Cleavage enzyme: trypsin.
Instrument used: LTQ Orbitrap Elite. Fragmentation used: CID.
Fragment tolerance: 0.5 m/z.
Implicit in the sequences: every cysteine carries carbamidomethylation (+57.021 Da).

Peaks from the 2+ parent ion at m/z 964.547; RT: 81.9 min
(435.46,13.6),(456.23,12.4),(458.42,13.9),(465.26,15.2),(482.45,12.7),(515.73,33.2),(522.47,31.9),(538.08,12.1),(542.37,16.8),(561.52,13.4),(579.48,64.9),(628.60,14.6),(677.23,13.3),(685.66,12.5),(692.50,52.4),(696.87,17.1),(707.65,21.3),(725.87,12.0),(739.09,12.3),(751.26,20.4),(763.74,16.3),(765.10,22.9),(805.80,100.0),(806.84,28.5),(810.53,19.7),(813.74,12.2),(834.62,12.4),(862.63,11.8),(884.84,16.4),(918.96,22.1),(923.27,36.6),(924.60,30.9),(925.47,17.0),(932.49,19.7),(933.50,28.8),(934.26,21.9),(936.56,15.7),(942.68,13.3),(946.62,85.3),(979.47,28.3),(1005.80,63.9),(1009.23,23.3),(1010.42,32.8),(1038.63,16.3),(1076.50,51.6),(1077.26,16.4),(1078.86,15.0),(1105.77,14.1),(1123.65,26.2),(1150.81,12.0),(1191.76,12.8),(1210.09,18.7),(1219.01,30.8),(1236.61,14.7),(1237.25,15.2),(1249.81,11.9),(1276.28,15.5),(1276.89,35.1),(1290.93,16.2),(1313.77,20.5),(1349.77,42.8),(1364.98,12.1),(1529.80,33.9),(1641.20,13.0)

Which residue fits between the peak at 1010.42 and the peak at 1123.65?
The interval measures 113.23 and matches leucine or isoleucine (L/I), residue mass 113.08.

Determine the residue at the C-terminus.
Arginine, symbol R.

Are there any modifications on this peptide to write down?
Yes, it is modified: oxidation on M17.

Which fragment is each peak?
435.46 is y3 +M(ox)LR, 522.47 is y4 +S, 579.48 is y5 +G, 692.50 is y6 +L, 805.80 is y7 +I, 1005.80 is y9 +SL, 1076.50 is y10 +A, 1276.89 is y12 +SI, 1529.80 is y15 +GPV, 456.23 is b5, 1010.42 is b11, 1123.65 is b12 +L, 1349.77 is b14 +IL, 1641.20 is b17 +GSM(ox), 834.62 is b9-H2O, 1105.77 is b12-H2O, 806.84 is y7+i

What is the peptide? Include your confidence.
DLAVGPVSIASLILGSM(ox)LR - 99%